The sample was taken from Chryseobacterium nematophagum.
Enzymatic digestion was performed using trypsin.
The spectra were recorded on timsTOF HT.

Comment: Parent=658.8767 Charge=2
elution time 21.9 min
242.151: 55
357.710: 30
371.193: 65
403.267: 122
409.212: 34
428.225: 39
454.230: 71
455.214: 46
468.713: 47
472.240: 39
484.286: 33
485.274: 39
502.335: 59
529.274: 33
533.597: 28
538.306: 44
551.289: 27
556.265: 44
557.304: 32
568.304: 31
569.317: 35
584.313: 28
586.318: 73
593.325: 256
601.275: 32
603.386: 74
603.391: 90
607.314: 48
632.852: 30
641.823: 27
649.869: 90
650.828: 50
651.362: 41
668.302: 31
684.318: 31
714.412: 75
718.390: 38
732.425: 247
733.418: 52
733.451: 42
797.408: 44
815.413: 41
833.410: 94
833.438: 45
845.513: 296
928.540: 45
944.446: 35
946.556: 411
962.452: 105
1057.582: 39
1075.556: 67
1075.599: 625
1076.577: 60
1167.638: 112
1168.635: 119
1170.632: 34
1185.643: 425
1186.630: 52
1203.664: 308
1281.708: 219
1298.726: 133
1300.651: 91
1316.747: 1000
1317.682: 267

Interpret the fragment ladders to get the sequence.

For precursor m/z 658.8767 and charge 2+: neutral mass 1315.739 Da.

y fragments, read from the C-terminus, starting with one water and one proton (19.018):
y ion 403.267: +384.249 = an unread stretch
y ion 502.335: +99.068 = V
y ion 603.386: +101.051 = T
y ion 732.425: +129.039 = E
y ion 845.513: +113.088 = L/I
y ion 946.556: +101.043 = T
y ion 1075.599: +129.043 = E
y ion 1203.664: +128.065 = Q
From the last y ion to the whole peptide (MH+): 113.08 = L/I

We read the b series from the N-terminus, starting from a proton (1.007):
b2 242.151: +241.144 = a gap that may be L/I + Q (this step gives no order)
b3 371.193: +129.042 = E
b4 472.240: +101.047 = T
b ion 815.413: +343.173 = an unread stretch
b ion 1170.632: +355.219 = an unread stretch
MH+ less water exceeds the last b ion by 128.10, corresponding to K

Given the precursor mass, the b ion at 1170.632 and the y ion at 403.267 break bonds that are 256.15 apart: a gap that may be K + Q (this step gives no order)

That gives LQETLETV[256.15 Da]K; these steps do not settle the rest. Mass does not tell L from I, so L stands for either.

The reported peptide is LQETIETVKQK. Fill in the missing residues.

KQ weighs 256.154, for the gap of 256.15.
Peptide mass: 1315.735 Da (calculated).

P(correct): 99%
What each peak is: y3 +KQK = 403.267; y4 +V = 502.335; y5 +T = 603.386; y6 +E = 732.425; y7 +I = 845.513; y8 +T = 946.556; y9 +E = 1075.599; y9²⁺ = 538.306; y10 +Q = 1203.664; b2 +LQ = 242.151; b3 +E = 371.193; b4 +T = 472.240; b7 +IET = 815.413; b10 +VKQ = 1170.632; y6-H2O = 714.412; y6-H2O²⁺ = 357.710; y8-H2O = 928.540; y9-H2O = 1057.582; y10-H2O = 1185.643; y10-NH3 = 1186.630; y10-H2O²⁺ = 593.325; b4-H2O = 454.230; b4-NH3 = 455.214; b5-NH3 = 568.304; b7-H2O = 797.408; p-H2O²⁺ = 649.869; p = 1316.747